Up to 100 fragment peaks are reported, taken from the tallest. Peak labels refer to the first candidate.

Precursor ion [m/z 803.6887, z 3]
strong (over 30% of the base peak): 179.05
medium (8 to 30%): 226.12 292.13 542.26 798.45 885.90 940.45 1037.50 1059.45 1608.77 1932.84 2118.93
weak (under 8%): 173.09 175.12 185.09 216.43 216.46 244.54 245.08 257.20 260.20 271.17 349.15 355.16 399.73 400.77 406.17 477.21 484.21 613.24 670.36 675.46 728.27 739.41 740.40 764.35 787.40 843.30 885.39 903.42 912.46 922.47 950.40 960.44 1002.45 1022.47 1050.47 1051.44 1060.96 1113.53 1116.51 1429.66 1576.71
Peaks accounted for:
ion	m/z
y1	179.05
int. PS	185.09
int. QP	226.12
int. ED	245.08
b2	257.20
y2	292.13
y3	349.15
int. PQE	355.16
b8 2+	399.73
y4	406.17
y5	477.21
int. PSASAQ	542.26
int. PQEEE	613.24
b8	798.45
b16 2+	885.39
b18 2+	1002.45
b20-H2O 2+	1050.47
b20 2+	1059.45
b17	1932.84
Best match: KKPSASAQPQEEEDDEYAGGLC[Carbamidomethyl]
Chance of being right: 0.90
Modified residues: carbamidomethylation on C22
Precursor mass error: +0.2 ppm
Measured neutral mass: 2408.044 Da

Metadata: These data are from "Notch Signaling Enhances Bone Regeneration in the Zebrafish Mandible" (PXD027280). Taxon: Danio rerio. Conditions of this sample: material: regenerating mandible tissue. Enzymatic digestion was performed using trypsin. The instrument used was Q Exactive HF. Peaks come from MaxQuant's processed lists, in which most multiply charged fragments are given as 1+.